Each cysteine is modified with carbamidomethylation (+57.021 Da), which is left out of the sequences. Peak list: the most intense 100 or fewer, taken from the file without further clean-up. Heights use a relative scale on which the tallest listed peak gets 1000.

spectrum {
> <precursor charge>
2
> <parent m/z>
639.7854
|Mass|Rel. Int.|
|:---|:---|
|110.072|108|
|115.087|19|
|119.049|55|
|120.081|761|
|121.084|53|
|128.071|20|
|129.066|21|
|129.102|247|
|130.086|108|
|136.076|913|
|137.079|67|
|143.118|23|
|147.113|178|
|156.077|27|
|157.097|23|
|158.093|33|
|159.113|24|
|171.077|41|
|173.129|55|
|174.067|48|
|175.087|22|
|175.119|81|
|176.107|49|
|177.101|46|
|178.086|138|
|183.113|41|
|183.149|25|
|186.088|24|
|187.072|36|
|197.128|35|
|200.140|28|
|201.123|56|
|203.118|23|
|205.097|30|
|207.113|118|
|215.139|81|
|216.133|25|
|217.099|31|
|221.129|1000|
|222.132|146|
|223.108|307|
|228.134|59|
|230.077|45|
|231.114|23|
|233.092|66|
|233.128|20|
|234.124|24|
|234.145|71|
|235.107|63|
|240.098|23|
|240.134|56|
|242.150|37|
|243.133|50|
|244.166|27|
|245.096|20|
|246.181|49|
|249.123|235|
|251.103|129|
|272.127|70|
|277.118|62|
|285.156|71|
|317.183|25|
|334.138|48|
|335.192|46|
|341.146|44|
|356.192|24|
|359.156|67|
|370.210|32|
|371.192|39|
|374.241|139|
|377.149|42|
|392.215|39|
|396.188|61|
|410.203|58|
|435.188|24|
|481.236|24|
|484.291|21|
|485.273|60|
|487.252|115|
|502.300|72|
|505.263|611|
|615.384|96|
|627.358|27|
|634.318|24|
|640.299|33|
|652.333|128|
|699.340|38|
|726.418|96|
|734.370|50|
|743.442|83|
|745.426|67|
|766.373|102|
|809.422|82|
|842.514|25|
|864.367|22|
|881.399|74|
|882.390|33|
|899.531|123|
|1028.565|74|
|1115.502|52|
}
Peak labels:
y1 147.113
y2 234.145
y3 335.192
y4 392.215
y5 505.263
y6 652.333
y7 766.373
y8 881.399
y10 1115.502
b2 251.103
y1-H2O 129.102
y1-NH3 130.086
y2-H2O 216.133
y3-H2O 317.183
y5-H2O 487.252
y6-H2O 634.318
y8-NH3 864.367
b2-H2O 233.092
a2 223.108
int(P[Oxidation]G) 171.077
int(SF-CO) 207.113
int(SF-H2O) 217.099
int(DN) 230.077
int(SF) 235.107
int(P[Oxidation]GT) 272.127
int(P[Oxidation]GTS) 359.156
int(FDN) 377.149
imm F 120.081
imm Y 136.076
imm F isotope 121.084
imm Y isotope 137.079
First choice: YSFDNFP[Oxidation]GTSK
How sure: probable
Chemical formula: C58H79N13O20
Monoisotopic mass: 1277.5564 Da
Error: -0.1 ppm
Matched intensity: 51%
Bond coverage: 10 of 10
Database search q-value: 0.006
Residues the ladder does not order: none

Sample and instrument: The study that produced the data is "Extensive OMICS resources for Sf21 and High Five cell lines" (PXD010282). Species in the dataset: Spodoptera frugiperda and Trichoplusia ni. Sample conditions: strain: Sf21; material: cells; extract: tryptic peptides, high pH reversed-phase prefractionated; method: MaxQuant Andromeda peak list, HCD FTMS. Digestion: trypsin. Fragment m/z values are singly charged equivalents where a charge could be assigned, and as recorded otherwise.